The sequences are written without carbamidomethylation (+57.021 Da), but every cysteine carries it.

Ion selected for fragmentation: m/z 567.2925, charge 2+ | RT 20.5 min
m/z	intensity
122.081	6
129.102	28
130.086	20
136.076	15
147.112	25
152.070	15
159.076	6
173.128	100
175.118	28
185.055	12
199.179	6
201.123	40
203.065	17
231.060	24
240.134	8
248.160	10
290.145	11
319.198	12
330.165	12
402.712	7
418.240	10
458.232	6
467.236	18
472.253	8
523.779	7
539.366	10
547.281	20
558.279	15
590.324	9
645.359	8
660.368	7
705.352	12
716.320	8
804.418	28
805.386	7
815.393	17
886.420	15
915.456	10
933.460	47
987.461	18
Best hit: SLEVDRDATK [confident, 99%]
Chemical formula: C46H80N14O19
Calculated mass: 1132.5724 Da
Mass error: -1.7 ppm
Matched intensity: 67%
Bonds covered: 8 of 9
Order taken from the database: R6-D7
Interpreted peaks:
129.102  y1-H2O
130.086  y1-NH3
147.112  y1
173.128  a2
201.123  b2
248.160  y2
319.198  y3
330.165  b3
402.712  y7++
458.232  y8-H2O++
467.236  y8++
523.779  y9++
558.279  precursor-H2O++
590.324  y5
705.352  y6
804.418  y7
815.393  b7
886.420  b8
915.456  y8-H2O
933.460  y8
987.461  b9

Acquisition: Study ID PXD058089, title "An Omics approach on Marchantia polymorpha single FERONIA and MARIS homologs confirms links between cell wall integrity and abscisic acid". The specimen is from Marchantia polymorpha. The sample: run type: fraction series; material: thallus with rhizoids; pooled conditions: Tak-1, Tak-2, Mpfer-1, Mpmri-1; extract: strong cation exchange fractionation; fraction: SCX fraction 6. Digestion: trypsin. Instrument and fragmentation method: Q Exactive Plus, HCD.